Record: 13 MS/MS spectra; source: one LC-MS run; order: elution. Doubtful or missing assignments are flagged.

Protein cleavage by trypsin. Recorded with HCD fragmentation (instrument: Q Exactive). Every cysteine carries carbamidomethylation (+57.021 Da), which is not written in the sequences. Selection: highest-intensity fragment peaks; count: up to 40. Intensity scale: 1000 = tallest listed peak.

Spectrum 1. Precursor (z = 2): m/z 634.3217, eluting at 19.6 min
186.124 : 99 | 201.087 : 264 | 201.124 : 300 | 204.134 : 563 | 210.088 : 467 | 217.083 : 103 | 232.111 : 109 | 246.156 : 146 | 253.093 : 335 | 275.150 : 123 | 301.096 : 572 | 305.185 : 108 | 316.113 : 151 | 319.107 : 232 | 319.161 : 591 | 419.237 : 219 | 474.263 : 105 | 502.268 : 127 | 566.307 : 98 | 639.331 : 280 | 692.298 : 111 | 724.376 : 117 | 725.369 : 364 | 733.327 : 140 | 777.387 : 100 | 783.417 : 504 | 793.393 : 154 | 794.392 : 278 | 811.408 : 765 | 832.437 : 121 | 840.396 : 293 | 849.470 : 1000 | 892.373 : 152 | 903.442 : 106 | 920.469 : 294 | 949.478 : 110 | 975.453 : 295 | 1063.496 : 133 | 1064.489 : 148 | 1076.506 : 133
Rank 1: RYVFGTSHDGK picked at isotope +1, 80%
Neutral mass: 1266.629 Da (M+1 peak)
Marked peaks:
186.124 : 99 = y2-H2O | 201.087 : 264 = n/a | 201.124 : 300 = n/a | 204.134 : 563 = y2 | 210.088 : 467 = n/a | 217.083 : 103 = n/a | 232.111 : 109 = n/a | 246.156 : 146 = n/a | 253.093 : 335 = n/a | 275.150 : 123 = n/a | 301.096 : 572 = n/a | 305.185 : 108 = n/a | 316.113 : 151 = n/a | 319.107 : 232 = n/a | 319.161 : 591 = y3 | 419.237 : 219 = b3 | 474.263 : 105 = n/a | 502.268 : 127 = n/a | 566.307 : 98 = b4 | 639.331 : 280 = n/a | 692.298 : 111 = n/a | 724.376 : 117 = b6 | 725.369 : 364 = n/a | 733.327 : 140 = n/a | 777.387 : 100 = n/a | 783.417 : 504 = a7 | 793.393 : 154 = b7-H2O | 794.392 : 278 = b7-H2O iso1 | 811.408 : 765 = b7 | 832.437 : 121 = n/a | 840.396 : 293 = n/a | 849.470 : 1000 = n/a | 892.373 : 152 = n/a | 903.442 : 106 = n/a | 920.469 : 294 = n/a | 949.478 : 110 = n/a | 975.453 : 295 = n/a | 1063.496 : 133 = b9 | 1064.489 : 148 = n/a | 1076.506 : 133 = n/a

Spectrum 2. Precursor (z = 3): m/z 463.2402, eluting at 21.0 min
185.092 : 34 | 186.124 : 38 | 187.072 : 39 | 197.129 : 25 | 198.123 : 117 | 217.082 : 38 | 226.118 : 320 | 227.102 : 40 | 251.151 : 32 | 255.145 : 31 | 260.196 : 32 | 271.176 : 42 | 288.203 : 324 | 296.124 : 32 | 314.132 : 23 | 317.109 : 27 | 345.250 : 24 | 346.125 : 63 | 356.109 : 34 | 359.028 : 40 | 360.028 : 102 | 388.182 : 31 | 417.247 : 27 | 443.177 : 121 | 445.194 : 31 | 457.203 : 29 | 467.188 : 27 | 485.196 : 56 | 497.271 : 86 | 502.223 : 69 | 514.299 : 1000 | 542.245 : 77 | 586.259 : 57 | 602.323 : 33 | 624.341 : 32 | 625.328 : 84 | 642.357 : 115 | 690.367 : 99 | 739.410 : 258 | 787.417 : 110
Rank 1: GKSDNVPSEEVVK, 90%
Modified residues: none
Molecular formula: C58H98N16O23
Explained intensity: 12%
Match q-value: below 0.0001
Neutral mass: 1386.699 Da
Marked peaks:
185.092 : 34 = n/a | 186.124 : 38 = b2 | 187.072 : 39 = n/a | 197.129 : 25 = n/a | 198.123 : 117 = n/a | 217.082 : 38 = n/a | 226.118 : 320 = n/a | 227.102 : 40 = n/a | 251.151 : 32 = n/a | 255.145 : 31 = b3-H2O | 260.196 : 32 = n/a | 271.176 : 42 = n/a | 288.203 : 324 = n/a | 296.124 : 32 = n/a | 314.132 : 23 = n/a | 317.109 : 27 = n/a | 345.250 : 24 = y3 | 346.125 : 63 = n/a | 356.109 : 34 = n/a | 359.028 : 40 = n/a | 360.028 : 102 = n/a | 388.182 : 31 = b4 | 417.247 : 27 = n/a | 443.177 : 121 = n/a | 445.194 : 31 = n/a | 457.203 : 29 = n/a | 467.188 : 27 = n/a | 485.196 : 56 = b5-NH3 | 497.271 : 86 = n/a | 502.223 : 69 = b5 | 514.299 : 1000 = n/a | 542.245 : 77 = n/a | 586.259 : 57 = n/a | 602.323 : 33 = n/a | 624.341 : 32 = n/a | 625.328 : 84 = n/a | 642.357 : 115 = n/a | 690.367 : 99 = y6 | 739.410 : 258 = n/a | 787.417 : 110 = y7

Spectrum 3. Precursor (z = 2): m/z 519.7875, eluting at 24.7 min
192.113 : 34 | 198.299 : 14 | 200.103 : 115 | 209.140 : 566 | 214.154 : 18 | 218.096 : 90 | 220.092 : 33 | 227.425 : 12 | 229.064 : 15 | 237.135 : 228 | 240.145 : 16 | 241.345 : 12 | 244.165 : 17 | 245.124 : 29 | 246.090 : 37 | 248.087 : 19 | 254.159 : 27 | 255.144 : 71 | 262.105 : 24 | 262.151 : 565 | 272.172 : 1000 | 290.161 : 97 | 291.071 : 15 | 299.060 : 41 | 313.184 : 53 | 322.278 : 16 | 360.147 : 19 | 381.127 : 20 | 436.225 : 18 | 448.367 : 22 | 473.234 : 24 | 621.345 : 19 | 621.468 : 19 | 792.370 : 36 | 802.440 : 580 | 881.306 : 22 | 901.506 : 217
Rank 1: HVAQILDSR, 70%
Neutral mass: 1037.560 Da
Marked peaks:
192.113 : 34 = n/a | 198.299 : 14 = n/a | 200.103 : 115 = int. AQ | 209.140 : 566 = a2 | 214.154 : 18 = n/a | 218.096 : 90 = n/a | 220.092 : 33 = n/a | 227.425 : 12 = n/a | 229.064 : 15 = n/a | 237.135 : 228 = b2 | 240.145 : 16 = n/a | 241.345 : 12 = n/a | 244.165 : 17 = n/a | 245.124 : 29 = y2-NH3 | 246.090 : 37 = n/a | 248.087 : 19 = n/a | 254.159 : 27 = n/a | 255.144 : 71 = n/a | 262.105 : 24 = n/a | 262.151 : 565 = y2 | 272.172 : 1000 = n/a | 290.161 : 97 = b3-H2O | 291.071 : 15 = n/a | 299.060 : 41 = n/a | 313.184 : 53 = int. AQI | 322.278 : 16 = n/a | 360.147 : 19 = y3-NH3 | 381.127 : 20 = n/a | 436.225 : 18 = b4 | 448.367 : 22 = n/a | 473.234 : 24 = y4-NH3 | 621.345 : 19 = n/a | 621.468 : 19 = n/a | 792.370 : 36 = n/a | 802.440 : 580 = y7 | 881.306 : 22 = n/a | 901.506 : 217 = y8

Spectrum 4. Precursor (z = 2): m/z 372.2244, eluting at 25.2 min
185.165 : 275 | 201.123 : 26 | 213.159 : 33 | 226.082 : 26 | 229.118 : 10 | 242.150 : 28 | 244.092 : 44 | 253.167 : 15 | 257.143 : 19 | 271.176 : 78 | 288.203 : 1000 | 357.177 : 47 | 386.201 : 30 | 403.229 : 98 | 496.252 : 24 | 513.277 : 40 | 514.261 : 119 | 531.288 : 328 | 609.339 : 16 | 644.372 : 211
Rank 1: VLATSPR, 40%
Neutral mass: 742.434 Da
Marked peaks:
185.165 : 275 = a2 | 201.123 : 26 = n/a | 213.159 : 33 = b2 | 226.082 : 26 = n/a | 229.118 : 10 = n/a | 242.150 : 28 = n/a | 244.092 : 44 = n/a | 253.167 : 15 = n/a | 257.143 : 19 = y5-H2O++ | 271.176 : 78 = n/a | 288.203 : 1000 = n/a | 357.177 : 47 = int. ATSP | 386.201 : 30 = n/a | 403.229 : 98 = n/a | 496.252 : 24 = n/a | 513.277 : 40 = y5-H2O | 514.261 : 119 = y5-NH3 | 531.288 : 328 = y5 | 609.339 : 16 = n/a | 644.372 : 211 = y6

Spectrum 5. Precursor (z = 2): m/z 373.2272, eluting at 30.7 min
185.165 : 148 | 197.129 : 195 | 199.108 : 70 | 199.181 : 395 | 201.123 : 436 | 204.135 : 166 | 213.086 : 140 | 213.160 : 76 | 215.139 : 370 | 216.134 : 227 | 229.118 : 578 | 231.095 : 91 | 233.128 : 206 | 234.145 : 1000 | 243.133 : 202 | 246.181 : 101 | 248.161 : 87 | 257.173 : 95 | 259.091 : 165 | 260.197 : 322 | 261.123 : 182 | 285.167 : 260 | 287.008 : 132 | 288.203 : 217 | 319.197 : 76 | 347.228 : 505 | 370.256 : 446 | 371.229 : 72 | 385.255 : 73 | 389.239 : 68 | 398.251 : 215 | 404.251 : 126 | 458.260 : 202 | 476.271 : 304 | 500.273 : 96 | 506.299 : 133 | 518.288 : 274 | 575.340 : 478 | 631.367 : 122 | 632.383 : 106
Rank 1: GLVEISK, 85%
Modified residues: none
Molecular formula: C33H60N8O11
Explained intensity: 30%
Neutral mass: 744.440 Da
Marked peaks:
185.165 : 148 = n/a | 197.129 : 195 = n/a | 199.108 : 70 = n/a | 199.181 : 395 = n/a | 201.123 : 436 = n/a | 204.135 : 166 = n/a | 213.086 : 140 = n/a | 213.160 : 76 = n/a | 215.139 : 370 = n/a | 216.134 : 227 = y2-H2O | 229.118 : 578 = n/a | 231.095 : 91 = n/a | 233.128 : 206 = n/a | 234.145 : 1000 = y2 | 243.133 : 202 = n/a | 246.181 : 101 = n/a | 248.161 : 87 = n/a | 257.173 : 95 = n/a | 259.091 : 165 = n/a | 260.197 : 322 = n/a | 261.123 : 182 = n/a | 285.167 : 260 = n/a | 287.008 : 132 = n/a | 288.203 : 217 = n/a | 319.197 : 76 = n/a | 347.228 : 505 = y3 | 370.256 : 446 = n/a | 371.229 : 72 = n/a | 385.255 : 73 = n/a | 389.239 : 68 = n/a | 398.251 : 215 = n/a | 404.251 : 126 = n/a | 458.260 : 202 = y4-H2O | 476.271 : 304 = y4 | 500.273 : 96 = n/a | 506.299 : 133 = n/a | 518.288 : 274 = n/a | 575.340 : 478 = y5 | 631.367 : 122 = n/a | 632.383 : 106 = n/a

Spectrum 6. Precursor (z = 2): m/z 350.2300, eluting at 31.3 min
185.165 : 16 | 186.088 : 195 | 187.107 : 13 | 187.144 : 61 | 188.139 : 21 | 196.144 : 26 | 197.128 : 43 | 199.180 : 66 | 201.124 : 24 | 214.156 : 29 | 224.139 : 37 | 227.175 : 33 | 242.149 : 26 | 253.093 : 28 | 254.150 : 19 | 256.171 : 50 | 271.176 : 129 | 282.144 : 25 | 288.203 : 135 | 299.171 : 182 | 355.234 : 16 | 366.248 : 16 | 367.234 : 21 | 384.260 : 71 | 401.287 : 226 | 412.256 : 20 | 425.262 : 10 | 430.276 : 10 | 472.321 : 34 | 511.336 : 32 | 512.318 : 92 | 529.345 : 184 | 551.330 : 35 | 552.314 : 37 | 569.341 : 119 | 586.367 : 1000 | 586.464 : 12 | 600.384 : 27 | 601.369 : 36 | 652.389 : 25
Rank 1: IGAIGIR, 40% or LGAVALR, 40%
More than one sequence is compatible with the scan.
Neutral mass: 698.445 Da
Marked peaks (top candidate):
185.165 : 16 = n/a | 186.088 : 195 = n/a | 187.107 : 13 = n/a | 187.144 : 61 = n/a | 188.139 : 21 = n/a | 196.144 : 26 = n/a | 197.128 : 43 = n/a | 199.180 : 66 = n/a | 201.124 : 24 = n/a | 214.156 : 29 = a3 | 224.139 : 37 = b3-H2O | 227.175 : 33 = n/a | 242.149 : 26 = b3 | 253.093 : 28 = n/a | 254.150 : 19 = n/a | 256.171 : 50 = n/a | 271.176 : 129 = y2-NH3 | 282.144 : 25 = n/a | 288.203 : 135 = y2 | 299.171 : 182 = int. GAIG | 355.234 : 16 = b4 | 366.248 : 16 = n/a | 367.234 : 21 = n/a | 384.260 : 71 = a5 | 401.287 : 226 = n/a | 412.256 : 20 = b5 | 425.262 : 10 = n/a | 430.276 : 10 = n/a | 472.321 : 34 = n/a | 511.336 : 32 = n/a | 512.318 : 92 = y5-NH3 | 529.345 : 184 = y5 | 551.330 : 35 = n/a | 552.314 : 37 = n/a | 569.341 : 119 = y6-NH3 | 586.367 : 1000 = y6 | 586.464 : 12 = n/a | 600.384 : 27 = n/a | 601.369 : 36 = n/a | 652.389 : 25 = n/a

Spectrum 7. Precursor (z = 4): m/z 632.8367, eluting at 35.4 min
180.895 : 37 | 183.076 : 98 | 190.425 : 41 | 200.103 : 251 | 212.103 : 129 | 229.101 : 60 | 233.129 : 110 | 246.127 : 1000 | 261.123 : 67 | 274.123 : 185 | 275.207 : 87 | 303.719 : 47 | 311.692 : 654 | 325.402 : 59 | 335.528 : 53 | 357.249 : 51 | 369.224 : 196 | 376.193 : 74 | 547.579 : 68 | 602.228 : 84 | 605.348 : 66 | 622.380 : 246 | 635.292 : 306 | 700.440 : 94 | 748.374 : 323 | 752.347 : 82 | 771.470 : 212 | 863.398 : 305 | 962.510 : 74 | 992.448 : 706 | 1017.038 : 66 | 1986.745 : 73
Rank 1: AQVSGQGDSLHEHIANLAGSPAIKK, 60%
Neutral mass: 2527.318 Da
Marked peaks:
180.895 : 37 = n/a | 183.076 : 98 = b2-NH3 | 190.425 : 41 = n/a | 200.103 : 251 = b2 | 212.103 : 129 = n/a | 229.101 : 60 = n/a | 233.129 : 110 = n/a | 246.127 : 1000 = n/a | 261.123 : 67 = n/a | 274.123 : 185 = n/a | 275.207 : 87 = y2 | 303.719 : 47 = n/a | 311.692 : 654 = n/a | 325.402 : 59 = n/a | 335.528 : 53 = n/a | 357.249 : 51 = n/a | 369.224 : 196 = n/a | 376.193 : 74 = n/a | 547.579 : 68 = n/a | 602.228 : 84 = n/a | 605.348 : 66 = n/a | 622.380 : 246 = n/a | 635.292 : 306 = n/a | 700.440 : 94 = y7 | 748.374 : 323 = n/a | 752.347 : 82 = n/a | 771.470 : 212 = y8 | 863.398 : 305 = n/a | 962.510 : 74 = n/a | 992.448 : 706 = n/a | 1017.038 : 66 = n/a | 1986.745 : 73 = n/a

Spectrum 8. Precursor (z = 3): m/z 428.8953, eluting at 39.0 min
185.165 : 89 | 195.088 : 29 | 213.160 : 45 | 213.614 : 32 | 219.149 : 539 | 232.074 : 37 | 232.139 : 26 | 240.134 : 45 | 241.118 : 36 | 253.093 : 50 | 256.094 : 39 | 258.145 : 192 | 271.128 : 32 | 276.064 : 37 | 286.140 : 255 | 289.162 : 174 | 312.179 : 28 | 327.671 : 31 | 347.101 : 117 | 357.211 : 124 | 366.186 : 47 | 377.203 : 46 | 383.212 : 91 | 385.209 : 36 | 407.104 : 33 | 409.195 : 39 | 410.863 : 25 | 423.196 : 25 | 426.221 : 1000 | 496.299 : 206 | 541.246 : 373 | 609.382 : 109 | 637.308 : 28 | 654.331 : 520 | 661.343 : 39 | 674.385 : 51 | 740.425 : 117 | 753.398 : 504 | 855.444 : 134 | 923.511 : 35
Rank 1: unknown
Neutral mass: 1283.664 Da

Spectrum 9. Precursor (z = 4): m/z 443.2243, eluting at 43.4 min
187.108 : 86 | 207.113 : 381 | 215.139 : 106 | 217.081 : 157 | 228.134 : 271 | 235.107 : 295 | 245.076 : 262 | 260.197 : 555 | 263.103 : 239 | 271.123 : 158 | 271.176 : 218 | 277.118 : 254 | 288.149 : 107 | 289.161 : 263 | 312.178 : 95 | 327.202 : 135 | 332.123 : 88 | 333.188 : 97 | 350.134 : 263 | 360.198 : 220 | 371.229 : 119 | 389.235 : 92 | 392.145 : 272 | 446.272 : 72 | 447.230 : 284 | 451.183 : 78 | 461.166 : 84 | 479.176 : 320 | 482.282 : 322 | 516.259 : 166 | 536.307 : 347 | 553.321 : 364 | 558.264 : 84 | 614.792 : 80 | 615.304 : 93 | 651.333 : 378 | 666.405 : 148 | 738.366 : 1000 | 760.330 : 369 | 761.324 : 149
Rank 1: MRVEEDVDELAGIHR picked at isotope +1, 90%
Modified residues: none
Molecular formula: C73H121N23O26S
Explained intensity: 22%
Neutral mass: 1768.868 Da (M+1 peak)
Marked peaks:
187.108 : 86 = n/a | 207.113 : 381 = n/a | 215.139 : 106 = n/a | 217.081 : 157 = n/a | 228.134 : 271 = n/a | 235.107 : 295 = n/a | 245.076 : 262 = n/a | 260.197 : 555 = n/a | 263.103 : 239 = n/a | 271.123 : 158 = b2-NH3 | 271.176 : 218 = n/a | 277.118 : 254 = n/a | 288.149 : 107 = b2 | 289.161 : 263 = n/a | 312.178 : 95 = y2 | 327.202 : 135 = n/a | 332.123 : 88 = n/a | 333.188 : 97 = n/a | 350.134 : 263 = n/a | 360.198 : 220 = n/a | 371.229 : 119 = n/a | 389.235 : 92 = n/a | 392.145 : 272 = n/a | 446.272 : 72 = n/a | 447.230 : 284 = y8-NH3++ | 451.183 : 78 = n/a | 461.166 : 84 = n/a | 479.176 : 320 = n/a | 482.282 : 322 = y4 | 516.259 : 166 = b4 | 536.307 : 347 = n/a | 553.321 : 364 = y5 | 558.264 : 84 = n/a | 614.792 : 80 = n/a | 615.304 : 93 = n/a | 651.333 : 378 = n/a | 666.405 : 148 = y6 | 738.366 : 1000 = n/a | 760.330 : 369 = b6 | 761.324 : 149 = n/a

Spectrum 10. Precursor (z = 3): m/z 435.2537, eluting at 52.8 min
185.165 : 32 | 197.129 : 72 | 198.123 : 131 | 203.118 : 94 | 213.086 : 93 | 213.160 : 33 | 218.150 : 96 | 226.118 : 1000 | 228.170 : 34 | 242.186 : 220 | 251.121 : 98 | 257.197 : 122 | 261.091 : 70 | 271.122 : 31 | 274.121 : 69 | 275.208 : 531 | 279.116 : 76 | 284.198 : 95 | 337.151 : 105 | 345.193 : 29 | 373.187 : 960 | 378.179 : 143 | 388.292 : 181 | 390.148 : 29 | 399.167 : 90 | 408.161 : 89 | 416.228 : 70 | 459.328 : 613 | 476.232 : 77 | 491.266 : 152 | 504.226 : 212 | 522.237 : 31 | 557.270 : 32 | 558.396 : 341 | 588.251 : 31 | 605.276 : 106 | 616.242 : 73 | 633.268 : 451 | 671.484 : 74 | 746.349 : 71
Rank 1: SSISEDIAIIKK, 30%
Neutral mass: 1302.739 Da
Marked peaks:
185.165 : 32 = n/a | 197.129 : 72 = n/a | 198.123 : 131 = n/a | 203.118 : 94 = n/a | 213.086 : 93 = n/a | 213.160 : 33 = n/a | 218.150 : 96 = n/a | 226.118 : 1000 = n/a | 228.170 : 34 = n/a | 242.186 : 220 = n/a | 251.121 : 98 = n/a | 257.197 : 122 = y2-H2O | 261.091 : 70 = n/a | 271.122 : 31 = n/a | 274.121 : 69 = n/a | 275.208 : 531 = y2 | 279.116 : 76 = n/a | 284.198 : 95 = n/a | 337.151 : 105 = n/a | 345.193 : 29 = n/a | 373.187 : 960 = n/a | 378.179 : 143 = n/a | 388.292 : 181 = y3 | 390.148 : 29 = n/a | 399.167 : 90 = n/a | 408.161 : 89 = n/a | 416.228 : 70 = n/a | 459.328 : 613 = n/a | 476.232 : 77 = a5 | 491.266 : 152 = n/a | 504.226 : 212 = b5 | 522.237 : 31 = n/a | 557.270 : 32 = n/a | 558.396 : 341 = n/a | 588.251 : 31 = n/a | 605.276 : 106 = n/a | 616.242 : 73 = n/a | 633.268 : 451 = n/a | 671.484 : 74 = n/a | 746.349 : 71 = n/a

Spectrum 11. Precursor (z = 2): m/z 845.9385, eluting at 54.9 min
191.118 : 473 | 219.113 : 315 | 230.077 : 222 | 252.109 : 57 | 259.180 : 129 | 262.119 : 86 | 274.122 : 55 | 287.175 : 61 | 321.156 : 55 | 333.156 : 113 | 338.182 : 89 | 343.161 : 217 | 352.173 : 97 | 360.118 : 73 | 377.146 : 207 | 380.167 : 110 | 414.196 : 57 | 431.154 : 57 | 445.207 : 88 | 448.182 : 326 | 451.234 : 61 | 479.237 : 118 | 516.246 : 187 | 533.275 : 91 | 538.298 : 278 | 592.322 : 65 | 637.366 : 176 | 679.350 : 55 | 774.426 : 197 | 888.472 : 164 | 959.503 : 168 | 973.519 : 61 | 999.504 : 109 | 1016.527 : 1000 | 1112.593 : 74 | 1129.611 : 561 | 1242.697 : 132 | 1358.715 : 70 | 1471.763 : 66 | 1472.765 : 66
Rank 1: AFNDLLGANHVSLYR picked at isotope +1, 90%
Modified residues: none
Molecular formula: C76H116N22O22
Explained intensity: 81%
Neutral mass: 1689.862 Da (M+1 peak)
Marked peaks:
191.118 : 473 = a2 | 219.113 : 315 = b2 | 230.077 : 222 = int. ND | 252.109 : 57 = int. NH | 259.180 : 129 = n/a | 262.119 : 86 = int. FN | 274.122 : 55 = n/a | 287.175 : 61 = n/a | 321.156 : 55 = y2-NH3 | 333.156 : 113 = b3 | 338.182 : 89 = y2 | 343.161 : 217 = int. NDL | 352.173 : 97 = n/a | 360.118 : 73 = n/a | 377.146 : 207 = int. FND | 380.167 : 110 = int. GANH | 414.196 : 57 = n/a | 431.154 : 57 = b4-NH3 | 445.207 : 88 = n/a | 448.182 : 326 = b4 | 451.234 : 61 = n/a | 479.237 : 118 = n/a | 516.246 : 187 = n/a | 533.275 : 91 = n/a | 538.298 : 278 = y4 | 592.322 : 65 = n/a | 637.366 : 176 = y5 | 679.350 : 55 = n/a | 774.426 : 197 = y6 | 888.472 : 164 = y7 | 959.503 : 168 = y8 | 973.519 : 61 = n/a | 999.504 : 109 = y9-NH3 | 1016.527 : 1000 = y9 | 1112.593 : 74 = y10-NH3 | 1129.611 : 561 = y10 | 1242.697 : 132 = y11 | 1358.715 : 70 = n/a | 1471.763 : 66 = y13 | 1472.765 : 66 = y13 iso1

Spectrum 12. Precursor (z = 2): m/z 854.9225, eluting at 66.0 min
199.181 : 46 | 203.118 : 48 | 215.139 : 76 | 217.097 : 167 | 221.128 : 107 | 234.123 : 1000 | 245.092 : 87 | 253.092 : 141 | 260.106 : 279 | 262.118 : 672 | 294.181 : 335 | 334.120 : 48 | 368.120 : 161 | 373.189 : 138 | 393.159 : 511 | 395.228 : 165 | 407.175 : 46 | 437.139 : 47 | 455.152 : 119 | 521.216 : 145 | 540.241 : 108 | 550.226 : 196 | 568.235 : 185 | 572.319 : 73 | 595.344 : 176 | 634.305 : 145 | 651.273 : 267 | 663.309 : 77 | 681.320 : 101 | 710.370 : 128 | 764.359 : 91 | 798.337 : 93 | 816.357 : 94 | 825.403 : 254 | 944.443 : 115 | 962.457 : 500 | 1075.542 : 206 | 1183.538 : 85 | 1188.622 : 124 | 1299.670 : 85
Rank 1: NFMQLIHDDSLTFK, 99%
Modified residues: none
Molecular formula: C77H117N19O23S
Explained intensity: 75%
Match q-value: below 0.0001
Neutral mass: 1707.830 Da
Marked peaks:
199.181 : 46 = n/a | 203.118 : 48 = n/a | 215.139 : 76 = int. LT | 217.097 : 167 = n/a | 221.128 : 107 = n/a | 234.123 : 1000 = a2 | 245.092 : 87 = b2-NH3 | 253.092 : 141 = int. HD | 260.106 : 279 = int. MQ | 262.118 : 672 = b2 | 294.181 : 335 = y2 | 334.120 : 48 = n/a | 368.120 : 161 = int. HDD | 373.189 : 138 = int. MQL | 393.159 : 511 = b3 | 395.228 : 165 = y3 | 407.175 : 46 = int. FMQ | 437.139 : 47 = n/a | 455.152 : 119 = int. HDDS | 521.216 : 145 = b4 | 540.241 : 108 = n/a | 550.226 : 196 = n/a | 568.235 : 185 = n/a | 572.319 : 73 = n/a | 595.344 : 176 = y5 | 634.305 : 145 = b5 | 651.273 : 267 = n/a | 663.309 : 77 = n/a | 681.320 : 101 = n/a | 710.370 : 128 = y6 | 764.359 : 91 = n/a | 798.337 : 93 = n/a | 816.357 : 94 = n/a | 825.403 : 254 = y7 | 944.443 : 115 = y8-H2O | 962.457 : 500 = y8 | 1075.542 : 206 = y9 | 1183.538 : 85 = n/a | 1188.622 : 124 = y10 | 1299.670 : 85 = y11-NH3

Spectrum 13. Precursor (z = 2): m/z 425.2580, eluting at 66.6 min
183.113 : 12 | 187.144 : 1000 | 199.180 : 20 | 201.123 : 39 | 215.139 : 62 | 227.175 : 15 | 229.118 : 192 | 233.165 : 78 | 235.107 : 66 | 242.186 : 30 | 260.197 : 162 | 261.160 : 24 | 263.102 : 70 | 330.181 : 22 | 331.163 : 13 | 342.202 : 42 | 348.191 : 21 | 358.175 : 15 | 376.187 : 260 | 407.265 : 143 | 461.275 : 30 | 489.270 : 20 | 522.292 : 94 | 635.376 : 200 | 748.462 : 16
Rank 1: TILDFLK, 99%
Modified residues: none
Molecular formula: C41H68N8O11
Explained intensity: 96%
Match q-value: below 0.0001
Neutral mass: 848.501 Da
Marked peaks:
183.113 : 12 = n/a | 187.144 : 1000 = a2 | 199.180 : 20 = int. IL-CO | 201.123 : 39 = int. LD-CO | 215.139 : 62 = b2 | 227.175 : 15 = int. IL | 229.118 : 192 = int. LD | 233.165 : 78 = int. FL-CO | 235.107 : 66 = int. DF-CO | 242.186 : 30 = y2-H2O | 260.197 : 162 = y2 | 261.160 : 24 = int. FL | 263.102 : 70 = int. DF | 330.181 : 22 = n/a | 331.163 : 13 = n/a | 342.202 : 42 = int. ILD | 348.191 : 21 = n/a | 358.175 : 15 = n/a | 376.187 : 260 = int. LDF | 407.265 : 143 = y3 | 461.275 : 30 = n/a | 489.270 : 20 = int. ILDF | 522.292 : 94 = y4 | 635.376 : 200 = y5 | 748.462 : 16 = y6